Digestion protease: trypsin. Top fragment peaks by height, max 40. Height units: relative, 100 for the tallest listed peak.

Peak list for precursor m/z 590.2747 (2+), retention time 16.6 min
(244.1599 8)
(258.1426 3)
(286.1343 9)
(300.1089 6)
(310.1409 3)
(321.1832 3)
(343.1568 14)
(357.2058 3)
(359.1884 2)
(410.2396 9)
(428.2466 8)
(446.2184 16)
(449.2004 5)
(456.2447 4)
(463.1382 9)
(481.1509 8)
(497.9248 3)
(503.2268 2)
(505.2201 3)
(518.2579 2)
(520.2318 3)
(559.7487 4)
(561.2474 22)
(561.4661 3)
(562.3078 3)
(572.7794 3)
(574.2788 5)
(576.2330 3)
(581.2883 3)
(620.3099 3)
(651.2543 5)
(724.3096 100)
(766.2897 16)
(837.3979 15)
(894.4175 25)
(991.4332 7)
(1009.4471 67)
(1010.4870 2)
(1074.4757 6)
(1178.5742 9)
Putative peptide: AVDGIYDSDPK (very high, 99%)
Elemental formula: C51H78N12O20 | Intensity explained: 75% | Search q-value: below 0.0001 | Order not shown by the fragments: A1-V2, P10-K11
Fragment annotation: y2 = 244.1599, y3 = 359.1884, y4 = 446.2184, y5 = 561.2474, y6 = 724.3096, y7 = 837.3979, y8 = 894.4175, y9 = 1009.4471, y9++ = 505.2201, b3 = 286.1343, b4 = 343.1568, b5 = 456.2447, y9-H2O = 991.4332, a3 = 258.1426, a5 = 428.2466, int DGIY = 449.2004, int YDSD = 481.1509